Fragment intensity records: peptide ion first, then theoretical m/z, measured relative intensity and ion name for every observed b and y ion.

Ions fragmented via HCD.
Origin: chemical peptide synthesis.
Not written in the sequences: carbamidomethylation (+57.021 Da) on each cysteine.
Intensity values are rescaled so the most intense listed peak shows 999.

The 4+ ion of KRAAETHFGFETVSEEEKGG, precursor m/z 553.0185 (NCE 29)
<pre>
133.061[35] y2+;
260.124[20] y5++;
261.156[171] y3+;
324.645[20] y6++;
368.161[184] y7++;
390.198[155] y4+;
397.717[62] b7++;
417.696[34] y8++;
425.547[68] b11+++;
459.230[130] b12+++;
471.251[84] b8++;
499.762[132] b9++;
519.241[381] y5+;
521.263[88] b14+++;
556.320[51] b5+;
573.296[230] b10++;
637.817[656] b11++;
648.284[248] y6+;
688.341[999] b12++;
735.316[875] y7+;
737.875[297] b13++;
781.392[81] b14++;
794.427[64] b7+;
834.384[53] y8+;
935.432[22] y9+
</pre>

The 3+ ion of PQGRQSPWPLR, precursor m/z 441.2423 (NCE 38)
<pre>
175.119[986] y1+;
226.119[161] b2+;
283.140[44] b3+;
288.203[90] y2+;
327.670[145] b6++;
376.196[79] b7++;
385.256[999] y3+;
439.241[58] b4+;
442.243[48] y7++;
469.236[56] b8++;
548.804[467] y9++;
567.300[37] b5+;
571.335[168] y4+;
612.833[880] y10++;
654.332[124] b6+;
668.388[320] y5+;
755.420[105] y6+;
883.478[138] y7+
</pre>

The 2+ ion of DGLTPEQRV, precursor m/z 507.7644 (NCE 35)
<pre>
118.086[6] y1+;
173.056[47] b2+;
274.187[19] y2+;
286.140[196] b3+;
314.674[249] y5++;
365.198[67] y6++;
387.187[132] b4+;
402.246[158] y3+;
449.225[17] b8++;
531.289[79] y4+;
628.341[999] y5+;
729.389[291] y6+;
842.473[11] y7+
</pre>